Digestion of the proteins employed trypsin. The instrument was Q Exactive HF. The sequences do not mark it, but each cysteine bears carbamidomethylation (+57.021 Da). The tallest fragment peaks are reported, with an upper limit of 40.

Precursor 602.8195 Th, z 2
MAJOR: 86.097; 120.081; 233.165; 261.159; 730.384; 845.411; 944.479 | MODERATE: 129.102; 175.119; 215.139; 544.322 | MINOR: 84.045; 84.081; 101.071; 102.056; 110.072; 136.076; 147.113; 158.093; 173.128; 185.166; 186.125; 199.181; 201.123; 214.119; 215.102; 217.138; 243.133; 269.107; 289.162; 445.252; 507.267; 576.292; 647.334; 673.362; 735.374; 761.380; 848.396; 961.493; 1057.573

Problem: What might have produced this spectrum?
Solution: FLVDGEGNVVR (confidence 99%)

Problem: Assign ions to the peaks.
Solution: y1 (175.119), y5 (544.322), y6 (673.362), y7 (730.384), y8 (845.411), y9 (944.479), b2 (261.159), y1-NH3 (158.093), a2 (233.165), int. NV-CO (186.125), int. NV (214.119), int. VD (215.102), immonium E-H2O (84.045), immonium L/I (86.097), immonium E (102.056), immonium F (120.081)